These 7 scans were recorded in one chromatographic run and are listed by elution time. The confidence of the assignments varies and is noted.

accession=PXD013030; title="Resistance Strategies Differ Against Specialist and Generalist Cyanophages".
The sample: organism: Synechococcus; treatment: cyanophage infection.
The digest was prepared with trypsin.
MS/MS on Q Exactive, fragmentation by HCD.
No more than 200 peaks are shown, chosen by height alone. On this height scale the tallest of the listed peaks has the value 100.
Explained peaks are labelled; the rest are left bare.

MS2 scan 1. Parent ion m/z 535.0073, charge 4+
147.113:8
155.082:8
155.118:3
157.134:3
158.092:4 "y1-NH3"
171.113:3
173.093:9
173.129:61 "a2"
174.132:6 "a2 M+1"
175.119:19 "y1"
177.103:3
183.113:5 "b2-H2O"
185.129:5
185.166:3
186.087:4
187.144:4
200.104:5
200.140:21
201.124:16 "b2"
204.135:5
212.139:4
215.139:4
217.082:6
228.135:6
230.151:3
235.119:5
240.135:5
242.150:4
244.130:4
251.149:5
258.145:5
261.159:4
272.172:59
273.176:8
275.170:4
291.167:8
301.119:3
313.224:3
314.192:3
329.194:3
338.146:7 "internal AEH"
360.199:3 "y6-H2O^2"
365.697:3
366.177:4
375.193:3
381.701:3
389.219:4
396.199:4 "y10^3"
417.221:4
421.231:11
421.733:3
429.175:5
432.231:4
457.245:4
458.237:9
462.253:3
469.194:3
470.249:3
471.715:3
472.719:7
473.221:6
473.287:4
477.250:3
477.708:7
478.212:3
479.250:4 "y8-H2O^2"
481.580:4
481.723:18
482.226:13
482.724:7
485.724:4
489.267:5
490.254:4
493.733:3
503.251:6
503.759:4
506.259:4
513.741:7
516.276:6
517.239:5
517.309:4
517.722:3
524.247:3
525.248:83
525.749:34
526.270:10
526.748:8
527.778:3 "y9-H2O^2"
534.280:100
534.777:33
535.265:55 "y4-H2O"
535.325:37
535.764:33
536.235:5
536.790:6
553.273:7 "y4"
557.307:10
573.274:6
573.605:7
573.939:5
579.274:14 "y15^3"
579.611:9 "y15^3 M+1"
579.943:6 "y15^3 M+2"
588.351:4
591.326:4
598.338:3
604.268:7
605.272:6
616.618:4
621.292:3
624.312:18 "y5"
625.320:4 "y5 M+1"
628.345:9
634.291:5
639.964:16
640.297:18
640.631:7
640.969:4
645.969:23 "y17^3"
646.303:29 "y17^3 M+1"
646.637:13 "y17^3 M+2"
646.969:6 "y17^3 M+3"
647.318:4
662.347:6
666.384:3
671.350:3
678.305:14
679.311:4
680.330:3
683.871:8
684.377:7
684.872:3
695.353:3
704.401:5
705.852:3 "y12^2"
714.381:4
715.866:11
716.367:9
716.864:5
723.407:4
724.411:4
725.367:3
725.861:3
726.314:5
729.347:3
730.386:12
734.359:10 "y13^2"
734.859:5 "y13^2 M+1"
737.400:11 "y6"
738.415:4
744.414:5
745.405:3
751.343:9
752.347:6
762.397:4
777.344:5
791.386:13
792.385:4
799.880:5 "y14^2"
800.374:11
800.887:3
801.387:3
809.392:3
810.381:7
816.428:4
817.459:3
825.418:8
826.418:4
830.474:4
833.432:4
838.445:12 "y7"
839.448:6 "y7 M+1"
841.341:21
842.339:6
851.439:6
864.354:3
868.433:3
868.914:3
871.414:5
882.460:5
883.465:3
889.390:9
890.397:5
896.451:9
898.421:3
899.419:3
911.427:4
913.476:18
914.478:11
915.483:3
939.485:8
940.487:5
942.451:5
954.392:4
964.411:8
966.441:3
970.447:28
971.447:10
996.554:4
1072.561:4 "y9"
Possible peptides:
* SLAEHMGHSNPHTLAYQSR via the M+1 peak [99%]
Neutral mass: 2136.000 Da (M+1 peak)
Order not fixed by the main ion series: S1-L2, A3-E4, H8-S9, P11-H12, Y16-S18

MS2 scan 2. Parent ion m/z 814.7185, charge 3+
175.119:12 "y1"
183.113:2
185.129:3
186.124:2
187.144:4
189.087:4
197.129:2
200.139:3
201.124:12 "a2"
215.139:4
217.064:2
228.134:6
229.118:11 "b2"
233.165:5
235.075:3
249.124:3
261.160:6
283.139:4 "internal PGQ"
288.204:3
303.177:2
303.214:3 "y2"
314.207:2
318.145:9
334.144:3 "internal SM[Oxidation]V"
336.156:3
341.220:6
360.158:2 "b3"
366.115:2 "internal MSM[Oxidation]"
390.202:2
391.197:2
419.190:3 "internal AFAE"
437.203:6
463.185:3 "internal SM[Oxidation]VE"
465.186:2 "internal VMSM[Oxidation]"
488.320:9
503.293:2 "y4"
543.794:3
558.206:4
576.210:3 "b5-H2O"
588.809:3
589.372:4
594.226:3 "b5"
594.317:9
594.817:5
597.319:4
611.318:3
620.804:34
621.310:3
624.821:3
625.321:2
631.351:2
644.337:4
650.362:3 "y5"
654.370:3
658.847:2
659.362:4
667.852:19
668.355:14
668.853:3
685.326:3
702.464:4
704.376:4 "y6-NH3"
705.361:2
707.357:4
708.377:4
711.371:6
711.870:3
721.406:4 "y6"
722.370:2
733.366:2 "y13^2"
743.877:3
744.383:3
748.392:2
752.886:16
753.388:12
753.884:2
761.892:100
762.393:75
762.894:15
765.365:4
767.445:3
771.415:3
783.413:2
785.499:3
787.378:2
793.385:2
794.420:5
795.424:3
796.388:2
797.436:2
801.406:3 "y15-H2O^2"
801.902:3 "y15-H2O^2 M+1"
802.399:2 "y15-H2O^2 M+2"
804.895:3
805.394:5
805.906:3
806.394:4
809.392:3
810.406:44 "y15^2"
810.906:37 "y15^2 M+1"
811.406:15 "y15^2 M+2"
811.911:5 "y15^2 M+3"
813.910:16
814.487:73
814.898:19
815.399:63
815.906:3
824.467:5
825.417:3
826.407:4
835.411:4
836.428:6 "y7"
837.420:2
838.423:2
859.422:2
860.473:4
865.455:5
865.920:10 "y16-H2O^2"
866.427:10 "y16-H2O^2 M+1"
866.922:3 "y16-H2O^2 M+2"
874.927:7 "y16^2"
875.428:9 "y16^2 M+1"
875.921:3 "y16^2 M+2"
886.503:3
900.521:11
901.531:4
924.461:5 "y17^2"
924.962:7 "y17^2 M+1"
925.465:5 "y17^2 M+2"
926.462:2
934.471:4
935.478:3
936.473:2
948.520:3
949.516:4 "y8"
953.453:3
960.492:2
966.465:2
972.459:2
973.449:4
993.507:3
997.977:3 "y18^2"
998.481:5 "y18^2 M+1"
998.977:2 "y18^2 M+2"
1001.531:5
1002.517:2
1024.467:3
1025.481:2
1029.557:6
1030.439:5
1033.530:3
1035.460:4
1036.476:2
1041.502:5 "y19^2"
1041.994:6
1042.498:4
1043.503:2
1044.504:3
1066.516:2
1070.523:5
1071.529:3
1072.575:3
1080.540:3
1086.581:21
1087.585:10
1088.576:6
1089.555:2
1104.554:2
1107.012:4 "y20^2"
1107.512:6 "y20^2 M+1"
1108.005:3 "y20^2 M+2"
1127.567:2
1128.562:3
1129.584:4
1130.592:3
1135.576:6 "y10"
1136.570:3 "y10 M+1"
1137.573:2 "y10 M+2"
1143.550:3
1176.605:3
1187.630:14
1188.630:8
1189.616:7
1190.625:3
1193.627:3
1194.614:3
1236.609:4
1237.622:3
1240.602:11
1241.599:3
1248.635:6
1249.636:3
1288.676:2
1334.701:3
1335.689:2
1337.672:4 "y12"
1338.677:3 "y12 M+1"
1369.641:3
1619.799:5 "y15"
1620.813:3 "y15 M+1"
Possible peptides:
* EVMSM[Oxidation]VEPGQTTGELDAFAEKR via the M+1 peak [65%]
* EVM[Oxidation]SMVEPGQTTGELDAFAEKR via the M+1 peak [30%]
The peaks do not settle the modification site.
Neutral mass: 2441.134 Da (M+1 peak)

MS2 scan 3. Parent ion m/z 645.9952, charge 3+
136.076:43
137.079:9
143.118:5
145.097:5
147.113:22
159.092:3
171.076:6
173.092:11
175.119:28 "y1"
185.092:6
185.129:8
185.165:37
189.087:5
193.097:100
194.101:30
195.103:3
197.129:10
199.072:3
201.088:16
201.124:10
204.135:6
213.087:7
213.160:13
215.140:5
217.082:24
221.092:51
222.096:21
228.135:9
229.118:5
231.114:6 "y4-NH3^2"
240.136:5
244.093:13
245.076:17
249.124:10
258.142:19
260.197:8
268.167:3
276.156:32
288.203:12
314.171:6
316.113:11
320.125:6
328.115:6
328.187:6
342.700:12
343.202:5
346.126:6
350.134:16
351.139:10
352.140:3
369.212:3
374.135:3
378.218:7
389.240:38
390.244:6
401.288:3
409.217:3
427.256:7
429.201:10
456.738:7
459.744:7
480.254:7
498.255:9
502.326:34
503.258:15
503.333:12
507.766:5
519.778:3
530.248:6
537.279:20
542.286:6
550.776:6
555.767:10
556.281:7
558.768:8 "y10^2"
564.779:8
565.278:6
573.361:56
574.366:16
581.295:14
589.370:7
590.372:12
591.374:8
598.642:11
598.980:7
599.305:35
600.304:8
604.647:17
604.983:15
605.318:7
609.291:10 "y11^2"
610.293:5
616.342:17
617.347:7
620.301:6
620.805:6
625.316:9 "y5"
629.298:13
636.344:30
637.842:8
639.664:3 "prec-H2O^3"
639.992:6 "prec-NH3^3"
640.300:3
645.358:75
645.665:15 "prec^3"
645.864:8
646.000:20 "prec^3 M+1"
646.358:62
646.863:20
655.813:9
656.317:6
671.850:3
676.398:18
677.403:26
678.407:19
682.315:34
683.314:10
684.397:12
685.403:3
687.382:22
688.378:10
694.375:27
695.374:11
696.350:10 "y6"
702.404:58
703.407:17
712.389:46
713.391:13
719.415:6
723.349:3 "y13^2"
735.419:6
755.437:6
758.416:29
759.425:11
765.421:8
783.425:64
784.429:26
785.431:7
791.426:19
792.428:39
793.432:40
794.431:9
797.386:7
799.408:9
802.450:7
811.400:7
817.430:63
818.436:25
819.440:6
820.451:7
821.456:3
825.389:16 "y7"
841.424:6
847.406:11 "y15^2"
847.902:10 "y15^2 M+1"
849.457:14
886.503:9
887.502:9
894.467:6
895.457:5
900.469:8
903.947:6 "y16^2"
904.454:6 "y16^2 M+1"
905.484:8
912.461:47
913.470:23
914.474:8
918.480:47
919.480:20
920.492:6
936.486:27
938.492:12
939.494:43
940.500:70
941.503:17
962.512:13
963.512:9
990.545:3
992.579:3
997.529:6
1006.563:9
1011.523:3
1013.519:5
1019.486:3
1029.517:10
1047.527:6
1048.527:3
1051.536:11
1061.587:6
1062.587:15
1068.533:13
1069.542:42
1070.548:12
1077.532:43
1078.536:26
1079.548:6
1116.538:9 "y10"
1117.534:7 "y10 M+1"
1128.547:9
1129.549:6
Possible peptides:
* KLTFLDTPGHEAFTAMR via the M+1 peak [35%]
* something else [65%]
Neutral mass: 1934.964 Da (M+1 peak)

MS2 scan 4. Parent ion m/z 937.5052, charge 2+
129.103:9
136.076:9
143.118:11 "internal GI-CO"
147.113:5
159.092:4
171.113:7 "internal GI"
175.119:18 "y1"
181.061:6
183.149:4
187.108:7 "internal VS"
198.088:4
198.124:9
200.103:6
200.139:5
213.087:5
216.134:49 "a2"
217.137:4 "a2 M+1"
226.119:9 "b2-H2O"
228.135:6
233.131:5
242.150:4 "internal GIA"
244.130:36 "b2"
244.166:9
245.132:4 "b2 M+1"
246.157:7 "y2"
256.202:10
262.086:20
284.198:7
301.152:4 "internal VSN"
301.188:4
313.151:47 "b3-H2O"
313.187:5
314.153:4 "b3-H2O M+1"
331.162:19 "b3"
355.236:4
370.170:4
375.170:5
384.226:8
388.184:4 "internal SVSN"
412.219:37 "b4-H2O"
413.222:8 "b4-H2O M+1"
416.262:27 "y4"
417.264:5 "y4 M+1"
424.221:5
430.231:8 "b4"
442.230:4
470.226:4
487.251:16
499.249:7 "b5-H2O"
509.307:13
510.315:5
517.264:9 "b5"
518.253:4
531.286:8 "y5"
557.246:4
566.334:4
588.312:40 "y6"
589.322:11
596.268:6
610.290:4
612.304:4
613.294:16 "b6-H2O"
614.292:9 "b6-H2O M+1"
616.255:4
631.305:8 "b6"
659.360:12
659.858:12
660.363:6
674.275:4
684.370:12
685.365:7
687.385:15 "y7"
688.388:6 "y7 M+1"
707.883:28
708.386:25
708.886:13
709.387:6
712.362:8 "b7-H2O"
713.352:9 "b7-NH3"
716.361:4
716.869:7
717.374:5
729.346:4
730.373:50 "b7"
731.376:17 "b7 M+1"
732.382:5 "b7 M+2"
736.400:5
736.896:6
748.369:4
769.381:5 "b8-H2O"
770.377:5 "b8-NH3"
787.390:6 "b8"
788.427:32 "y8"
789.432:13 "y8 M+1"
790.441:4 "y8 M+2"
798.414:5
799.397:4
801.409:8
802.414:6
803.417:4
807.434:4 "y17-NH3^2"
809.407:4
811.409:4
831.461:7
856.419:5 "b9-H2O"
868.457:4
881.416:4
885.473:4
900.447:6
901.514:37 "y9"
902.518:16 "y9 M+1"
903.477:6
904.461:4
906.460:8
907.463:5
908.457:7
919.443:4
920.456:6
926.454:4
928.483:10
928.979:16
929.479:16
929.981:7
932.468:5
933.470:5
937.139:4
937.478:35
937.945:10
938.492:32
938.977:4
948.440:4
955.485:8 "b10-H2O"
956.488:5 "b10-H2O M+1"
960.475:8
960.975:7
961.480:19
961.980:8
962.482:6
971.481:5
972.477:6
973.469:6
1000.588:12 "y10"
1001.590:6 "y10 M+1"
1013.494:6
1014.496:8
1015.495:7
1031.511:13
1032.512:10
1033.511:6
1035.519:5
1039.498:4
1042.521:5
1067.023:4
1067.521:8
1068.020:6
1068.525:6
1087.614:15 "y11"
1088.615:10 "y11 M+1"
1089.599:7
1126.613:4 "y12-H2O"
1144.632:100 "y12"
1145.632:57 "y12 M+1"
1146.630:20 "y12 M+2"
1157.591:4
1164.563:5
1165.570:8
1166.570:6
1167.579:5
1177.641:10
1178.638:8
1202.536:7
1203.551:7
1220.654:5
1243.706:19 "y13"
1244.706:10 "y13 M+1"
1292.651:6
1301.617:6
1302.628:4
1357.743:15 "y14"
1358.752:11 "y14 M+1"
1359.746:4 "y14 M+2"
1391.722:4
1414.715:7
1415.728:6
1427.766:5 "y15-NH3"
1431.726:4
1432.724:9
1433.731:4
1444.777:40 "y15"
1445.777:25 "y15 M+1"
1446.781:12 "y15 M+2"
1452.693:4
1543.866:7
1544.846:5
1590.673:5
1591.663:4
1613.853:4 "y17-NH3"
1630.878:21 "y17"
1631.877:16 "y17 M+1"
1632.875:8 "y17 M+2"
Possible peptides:
* [Carbamidomethyl]-SVSVSNVGSVLTVGDGIAR [55%]
* something else [45%]
Neutral mass: 1872.996 Da

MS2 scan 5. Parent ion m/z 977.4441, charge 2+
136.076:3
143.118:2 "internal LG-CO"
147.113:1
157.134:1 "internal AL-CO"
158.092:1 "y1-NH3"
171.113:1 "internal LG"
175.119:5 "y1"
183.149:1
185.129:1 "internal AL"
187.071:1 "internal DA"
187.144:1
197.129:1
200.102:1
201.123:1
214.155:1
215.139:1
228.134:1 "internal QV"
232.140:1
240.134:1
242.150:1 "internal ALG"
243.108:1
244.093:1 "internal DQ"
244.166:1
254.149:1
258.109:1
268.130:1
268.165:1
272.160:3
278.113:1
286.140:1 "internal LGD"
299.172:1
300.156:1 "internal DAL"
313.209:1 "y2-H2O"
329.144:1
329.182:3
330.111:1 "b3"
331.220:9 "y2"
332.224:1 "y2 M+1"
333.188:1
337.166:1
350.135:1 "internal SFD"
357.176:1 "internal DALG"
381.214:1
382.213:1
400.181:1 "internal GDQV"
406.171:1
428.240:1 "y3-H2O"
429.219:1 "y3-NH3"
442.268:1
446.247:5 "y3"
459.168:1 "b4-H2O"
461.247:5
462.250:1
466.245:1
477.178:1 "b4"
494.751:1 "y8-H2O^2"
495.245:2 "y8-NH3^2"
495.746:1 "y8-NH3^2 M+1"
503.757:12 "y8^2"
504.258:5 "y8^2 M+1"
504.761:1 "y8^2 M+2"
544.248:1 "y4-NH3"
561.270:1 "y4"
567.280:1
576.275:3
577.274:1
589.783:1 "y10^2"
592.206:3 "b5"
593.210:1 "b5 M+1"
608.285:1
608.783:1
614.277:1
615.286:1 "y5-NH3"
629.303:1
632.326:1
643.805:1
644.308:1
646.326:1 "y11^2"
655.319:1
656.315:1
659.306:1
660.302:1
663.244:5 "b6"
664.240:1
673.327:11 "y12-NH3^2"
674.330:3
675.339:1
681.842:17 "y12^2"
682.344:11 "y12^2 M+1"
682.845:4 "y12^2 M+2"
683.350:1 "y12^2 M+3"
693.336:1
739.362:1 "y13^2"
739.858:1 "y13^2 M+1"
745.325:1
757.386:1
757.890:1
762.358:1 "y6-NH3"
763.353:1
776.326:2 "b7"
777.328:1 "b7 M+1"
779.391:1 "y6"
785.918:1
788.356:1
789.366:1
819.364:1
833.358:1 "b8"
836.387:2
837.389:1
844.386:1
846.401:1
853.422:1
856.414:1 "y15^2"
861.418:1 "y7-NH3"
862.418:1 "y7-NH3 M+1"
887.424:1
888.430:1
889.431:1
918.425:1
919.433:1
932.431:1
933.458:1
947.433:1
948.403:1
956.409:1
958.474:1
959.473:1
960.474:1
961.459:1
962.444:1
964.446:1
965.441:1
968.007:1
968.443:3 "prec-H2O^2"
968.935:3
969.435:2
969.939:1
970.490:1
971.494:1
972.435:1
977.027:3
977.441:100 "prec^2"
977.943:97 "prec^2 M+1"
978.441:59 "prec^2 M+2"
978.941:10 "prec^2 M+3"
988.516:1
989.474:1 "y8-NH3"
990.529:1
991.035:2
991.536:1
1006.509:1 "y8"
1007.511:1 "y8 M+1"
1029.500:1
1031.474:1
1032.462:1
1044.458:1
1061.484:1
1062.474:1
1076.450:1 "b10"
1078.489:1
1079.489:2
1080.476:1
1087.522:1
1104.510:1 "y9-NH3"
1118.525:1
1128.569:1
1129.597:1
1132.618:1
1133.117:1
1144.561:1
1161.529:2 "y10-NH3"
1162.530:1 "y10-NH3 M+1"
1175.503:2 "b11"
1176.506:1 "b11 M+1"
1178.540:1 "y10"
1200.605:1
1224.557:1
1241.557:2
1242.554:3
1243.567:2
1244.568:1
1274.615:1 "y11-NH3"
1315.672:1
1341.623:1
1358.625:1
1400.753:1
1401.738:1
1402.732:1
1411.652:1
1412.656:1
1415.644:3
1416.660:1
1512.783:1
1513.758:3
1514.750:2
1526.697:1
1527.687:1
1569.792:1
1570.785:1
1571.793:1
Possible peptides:
* C[Pyro-carbamidomethyl]VSFDALGDQVFADDRR [70%]
* something else [30%]
Neutral mass: 1952.874 Da

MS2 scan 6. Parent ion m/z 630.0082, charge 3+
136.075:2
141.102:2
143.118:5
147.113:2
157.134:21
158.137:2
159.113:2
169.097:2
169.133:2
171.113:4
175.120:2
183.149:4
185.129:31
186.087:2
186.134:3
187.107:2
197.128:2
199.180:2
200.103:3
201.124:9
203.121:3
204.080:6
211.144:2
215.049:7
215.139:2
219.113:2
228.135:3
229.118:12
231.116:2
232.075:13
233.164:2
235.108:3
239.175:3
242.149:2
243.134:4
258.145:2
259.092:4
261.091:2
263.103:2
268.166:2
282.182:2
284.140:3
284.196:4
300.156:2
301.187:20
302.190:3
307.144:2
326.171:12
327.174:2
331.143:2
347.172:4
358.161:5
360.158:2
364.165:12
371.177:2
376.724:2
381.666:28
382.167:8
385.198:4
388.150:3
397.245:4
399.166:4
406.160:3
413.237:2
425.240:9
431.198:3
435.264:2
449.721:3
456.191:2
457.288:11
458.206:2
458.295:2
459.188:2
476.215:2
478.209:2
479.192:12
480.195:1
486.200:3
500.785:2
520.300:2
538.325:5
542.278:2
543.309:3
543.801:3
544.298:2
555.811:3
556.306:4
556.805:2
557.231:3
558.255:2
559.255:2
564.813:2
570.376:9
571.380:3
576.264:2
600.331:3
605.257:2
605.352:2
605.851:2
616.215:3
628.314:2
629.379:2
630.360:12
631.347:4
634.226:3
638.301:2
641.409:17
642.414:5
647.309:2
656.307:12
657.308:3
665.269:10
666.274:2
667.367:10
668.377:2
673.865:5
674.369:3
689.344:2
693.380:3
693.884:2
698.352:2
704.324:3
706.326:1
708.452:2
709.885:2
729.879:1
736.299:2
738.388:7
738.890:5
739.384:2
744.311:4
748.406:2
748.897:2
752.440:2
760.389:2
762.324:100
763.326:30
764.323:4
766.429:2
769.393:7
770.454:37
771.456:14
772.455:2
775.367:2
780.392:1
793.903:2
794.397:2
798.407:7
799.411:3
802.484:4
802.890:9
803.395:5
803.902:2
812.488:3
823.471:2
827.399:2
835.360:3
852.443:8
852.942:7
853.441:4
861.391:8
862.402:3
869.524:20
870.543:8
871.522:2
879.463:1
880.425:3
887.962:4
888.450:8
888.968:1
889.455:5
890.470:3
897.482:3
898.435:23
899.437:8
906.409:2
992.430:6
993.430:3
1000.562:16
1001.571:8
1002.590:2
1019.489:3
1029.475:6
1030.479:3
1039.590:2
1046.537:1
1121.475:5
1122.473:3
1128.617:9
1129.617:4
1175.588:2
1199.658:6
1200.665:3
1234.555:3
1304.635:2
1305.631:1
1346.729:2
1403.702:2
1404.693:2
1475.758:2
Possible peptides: not identified
Neutral mass: 1887.003 Da

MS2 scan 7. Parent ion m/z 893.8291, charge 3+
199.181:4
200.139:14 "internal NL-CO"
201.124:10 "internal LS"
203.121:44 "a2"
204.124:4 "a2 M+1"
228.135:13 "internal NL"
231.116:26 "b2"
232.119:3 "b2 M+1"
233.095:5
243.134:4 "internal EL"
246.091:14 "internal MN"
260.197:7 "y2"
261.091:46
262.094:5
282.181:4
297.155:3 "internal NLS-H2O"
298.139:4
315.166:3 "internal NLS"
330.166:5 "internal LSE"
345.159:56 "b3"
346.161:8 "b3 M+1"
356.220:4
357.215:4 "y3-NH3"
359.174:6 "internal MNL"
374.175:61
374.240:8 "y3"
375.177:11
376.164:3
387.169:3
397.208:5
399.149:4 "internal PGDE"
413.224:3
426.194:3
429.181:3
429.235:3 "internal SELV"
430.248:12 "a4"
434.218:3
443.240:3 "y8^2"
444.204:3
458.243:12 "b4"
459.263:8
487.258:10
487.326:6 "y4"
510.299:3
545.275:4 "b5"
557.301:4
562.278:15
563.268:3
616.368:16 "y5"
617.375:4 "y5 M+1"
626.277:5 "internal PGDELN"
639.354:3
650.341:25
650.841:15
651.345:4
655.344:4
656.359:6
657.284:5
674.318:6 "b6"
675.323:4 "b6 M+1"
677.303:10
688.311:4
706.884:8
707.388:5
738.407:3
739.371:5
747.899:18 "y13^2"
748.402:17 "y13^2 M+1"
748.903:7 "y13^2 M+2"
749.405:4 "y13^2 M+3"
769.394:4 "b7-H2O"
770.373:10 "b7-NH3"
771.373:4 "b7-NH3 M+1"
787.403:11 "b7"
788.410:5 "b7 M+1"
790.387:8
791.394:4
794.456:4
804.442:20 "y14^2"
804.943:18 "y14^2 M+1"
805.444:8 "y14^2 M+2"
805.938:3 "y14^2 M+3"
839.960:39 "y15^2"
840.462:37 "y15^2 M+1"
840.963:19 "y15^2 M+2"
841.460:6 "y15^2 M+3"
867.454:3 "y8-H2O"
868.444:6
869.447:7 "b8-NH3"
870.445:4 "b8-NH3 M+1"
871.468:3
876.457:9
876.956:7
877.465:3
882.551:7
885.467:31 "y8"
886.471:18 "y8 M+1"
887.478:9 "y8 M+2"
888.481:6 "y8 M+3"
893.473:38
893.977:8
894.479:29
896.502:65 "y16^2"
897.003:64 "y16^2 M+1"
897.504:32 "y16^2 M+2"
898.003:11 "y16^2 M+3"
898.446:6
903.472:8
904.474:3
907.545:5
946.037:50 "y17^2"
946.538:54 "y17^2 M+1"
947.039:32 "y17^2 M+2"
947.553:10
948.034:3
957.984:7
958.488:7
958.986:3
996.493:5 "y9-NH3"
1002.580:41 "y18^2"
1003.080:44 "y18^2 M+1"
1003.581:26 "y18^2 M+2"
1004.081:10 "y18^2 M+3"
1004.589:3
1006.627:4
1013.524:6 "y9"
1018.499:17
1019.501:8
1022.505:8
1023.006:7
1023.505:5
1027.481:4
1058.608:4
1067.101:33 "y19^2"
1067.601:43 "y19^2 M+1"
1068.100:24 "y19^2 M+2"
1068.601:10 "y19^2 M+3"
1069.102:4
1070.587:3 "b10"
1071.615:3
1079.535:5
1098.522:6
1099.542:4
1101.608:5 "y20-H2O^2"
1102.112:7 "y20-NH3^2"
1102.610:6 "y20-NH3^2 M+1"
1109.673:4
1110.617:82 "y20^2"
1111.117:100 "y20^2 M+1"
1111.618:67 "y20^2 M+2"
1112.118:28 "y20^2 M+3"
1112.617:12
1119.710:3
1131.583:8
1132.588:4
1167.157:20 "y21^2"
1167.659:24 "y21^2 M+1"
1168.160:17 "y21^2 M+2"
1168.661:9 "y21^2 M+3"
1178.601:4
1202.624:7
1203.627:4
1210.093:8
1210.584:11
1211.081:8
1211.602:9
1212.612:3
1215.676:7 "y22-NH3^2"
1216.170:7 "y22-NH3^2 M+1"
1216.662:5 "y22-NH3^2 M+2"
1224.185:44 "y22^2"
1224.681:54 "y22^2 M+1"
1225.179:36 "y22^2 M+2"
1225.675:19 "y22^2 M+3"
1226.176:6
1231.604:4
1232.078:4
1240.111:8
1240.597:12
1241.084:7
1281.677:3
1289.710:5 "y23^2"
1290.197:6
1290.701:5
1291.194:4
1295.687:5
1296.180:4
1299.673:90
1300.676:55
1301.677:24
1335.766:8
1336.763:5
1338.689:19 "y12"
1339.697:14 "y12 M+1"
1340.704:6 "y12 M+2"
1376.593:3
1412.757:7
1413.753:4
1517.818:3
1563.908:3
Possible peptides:
* VMNLSELVIALRPEVQPGDELNLK via the M+2 peak [99%]
Neutral mass: 2678.465 Da (M+2 peak)
Order not fixed by the main ion series: P13-V15, P17-D19, L23-K24